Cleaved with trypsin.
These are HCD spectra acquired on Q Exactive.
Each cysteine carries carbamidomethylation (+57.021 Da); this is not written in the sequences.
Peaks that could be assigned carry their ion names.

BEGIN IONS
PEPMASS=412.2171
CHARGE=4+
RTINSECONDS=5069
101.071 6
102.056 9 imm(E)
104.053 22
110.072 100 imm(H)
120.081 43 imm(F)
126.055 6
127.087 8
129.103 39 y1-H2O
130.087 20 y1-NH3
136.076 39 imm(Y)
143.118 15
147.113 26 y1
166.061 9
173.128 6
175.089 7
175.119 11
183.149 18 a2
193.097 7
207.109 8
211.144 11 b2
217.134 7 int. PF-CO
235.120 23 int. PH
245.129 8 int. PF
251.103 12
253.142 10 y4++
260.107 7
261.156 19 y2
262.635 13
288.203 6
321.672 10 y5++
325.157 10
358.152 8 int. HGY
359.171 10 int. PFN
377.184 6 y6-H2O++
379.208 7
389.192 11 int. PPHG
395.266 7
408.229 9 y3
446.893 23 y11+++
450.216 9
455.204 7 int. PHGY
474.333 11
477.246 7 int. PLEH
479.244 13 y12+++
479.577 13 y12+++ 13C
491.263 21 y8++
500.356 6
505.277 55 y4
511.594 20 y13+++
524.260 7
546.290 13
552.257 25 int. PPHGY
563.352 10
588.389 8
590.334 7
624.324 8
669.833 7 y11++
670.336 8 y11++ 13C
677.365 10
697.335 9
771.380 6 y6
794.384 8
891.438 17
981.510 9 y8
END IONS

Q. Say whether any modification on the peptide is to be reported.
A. The answer is no.

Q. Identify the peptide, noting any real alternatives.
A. LPPHGYPLEHPFNK, 99%

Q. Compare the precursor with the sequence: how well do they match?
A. Computed m/z 412.2176, giving -1.2 ppm error.

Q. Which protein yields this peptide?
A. Set1/Ash2 histone methyltransferase complex subunit ASH2 (ash2, Q94545, Drosophila melanogaster), residues 252 to 265; number of other genes with the same peptide: 12.

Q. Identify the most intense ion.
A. At m/z 110.072 the ion is imm(H), which denotes the immonium ion of histidine.

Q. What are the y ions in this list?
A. y1, y2, y3, y4, y5, y6, y8, y11, y12 and y13.